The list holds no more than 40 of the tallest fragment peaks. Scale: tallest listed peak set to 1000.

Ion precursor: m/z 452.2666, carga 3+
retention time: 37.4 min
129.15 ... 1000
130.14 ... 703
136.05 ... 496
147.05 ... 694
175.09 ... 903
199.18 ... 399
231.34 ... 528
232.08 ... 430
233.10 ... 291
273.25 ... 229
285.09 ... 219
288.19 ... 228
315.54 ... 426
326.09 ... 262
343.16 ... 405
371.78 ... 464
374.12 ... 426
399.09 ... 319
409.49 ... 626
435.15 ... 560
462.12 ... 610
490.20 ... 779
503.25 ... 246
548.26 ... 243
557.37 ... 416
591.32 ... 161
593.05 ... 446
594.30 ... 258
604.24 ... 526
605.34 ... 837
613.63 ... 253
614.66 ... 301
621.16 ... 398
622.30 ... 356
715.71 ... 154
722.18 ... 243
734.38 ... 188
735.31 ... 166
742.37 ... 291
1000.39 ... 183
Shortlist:
* KLLEEHGIFLR (prob. 99%)
Modifications: none; Theoretical neutral mass: 1353.7769 Da; Precursor error: +0.8 ppm; Explained intensity: 26%; Bond coverage: 8 of 10; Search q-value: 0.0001; Observed mass: 1353.778 Da; Order not shown by the fragments: K1-L2
Ions assigned: y1 (175.09), y2 (288.19), y6++ (371.78), y3 (435.15), y4 (548.26), y9++ (557.37), b10++ (591.32), y5 (605.34), y6 (742.37), y8 (1000.39)

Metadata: The sample under study is from Xenopus laevis. Sample details: material: egg extract; extract: biotinylated H3.3 N-terminal tail peptide pull-down, streptavidin beads. Enzymatic digestion was performed using trypsin. The peptide ions were fragmented by HCD; the mass spectrometer was Orbitrap Fusion. Low-resolution MS/MS; allow 0.5 m/z on fragment masses.